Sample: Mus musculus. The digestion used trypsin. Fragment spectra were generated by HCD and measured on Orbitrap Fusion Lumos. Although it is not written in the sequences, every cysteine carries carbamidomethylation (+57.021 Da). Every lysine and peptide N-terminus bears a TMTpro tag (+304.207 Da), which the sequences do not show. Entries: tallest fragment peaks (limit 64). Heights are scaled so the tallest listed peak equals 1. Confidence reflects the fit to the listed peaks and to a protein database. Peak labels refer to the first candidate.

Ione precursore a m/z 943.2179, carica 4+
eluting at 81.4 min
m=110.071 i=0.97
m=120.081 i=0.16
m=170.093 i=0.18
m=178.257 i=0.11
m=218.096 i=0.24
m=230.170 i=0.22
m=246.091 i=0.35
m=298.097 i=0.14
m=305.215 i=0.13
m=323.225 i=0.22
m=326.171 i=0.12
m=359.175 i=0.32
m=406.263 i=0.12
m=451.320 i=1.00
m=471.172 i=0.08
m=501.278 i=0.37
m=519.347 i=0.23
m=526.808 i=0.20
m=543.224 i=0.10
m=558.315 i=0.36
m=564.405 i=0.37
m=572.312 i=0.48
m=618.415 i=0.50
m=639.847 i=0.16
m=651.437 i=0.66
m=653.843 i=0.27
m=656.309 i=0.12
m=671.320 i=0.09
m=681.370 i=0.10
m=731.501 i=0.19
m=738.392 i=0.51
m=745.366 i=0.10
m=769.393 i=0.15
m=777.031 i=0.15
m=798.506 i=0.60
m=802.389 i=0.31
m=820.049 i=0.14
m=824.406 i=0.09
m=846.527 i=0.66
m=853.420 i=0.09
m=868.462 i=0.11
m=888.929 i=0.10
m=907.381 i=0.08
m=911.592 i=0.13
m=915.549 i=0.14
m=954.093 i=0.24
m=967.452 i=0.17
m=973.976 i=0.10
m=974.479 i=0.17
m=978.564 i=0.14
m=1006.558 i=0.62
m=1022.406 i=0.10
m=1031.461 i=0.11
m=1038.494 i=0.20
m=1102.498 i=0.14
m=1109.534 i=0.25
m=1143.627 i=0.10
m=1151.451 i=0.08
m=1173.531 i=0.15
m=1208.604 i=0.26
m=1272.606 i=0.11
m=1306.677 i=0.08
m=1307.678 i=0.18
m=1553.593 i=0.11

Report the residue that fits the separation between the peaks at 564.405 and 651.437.
The difference is 87.032, which corresponds to serine (S), residue mass 87.032.

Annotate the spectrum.
imm(H) = 110.071, imm(F) = 120.081, internal CH = 298.097, whole tag = 305.215, b1 = 406.263, y1 = 451.320, internal PEDE = 471.172, b2 = 519.347, y2 = 564.405, b7++ = 572.312, b3 = 618.415, y3 = 651.437, b8++ = 653.843, b4 = 731.501, y4 = 798.506, b11++ = 824.406, b5 = 846.527, b12++ = 888.929, y5 = 911.592, b14++ = 973.976, b14++ M+1 = 974.479, a6 = 978.564, b6 = 1006.558, b7 = 1143.627, b8 = 1306.677

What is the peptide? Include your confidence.
TLVLDCHYPEDEIGHEDEAESDIFSIK (prob. 99%)

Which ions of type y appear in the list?
y1, y2, y3, y4 and y5.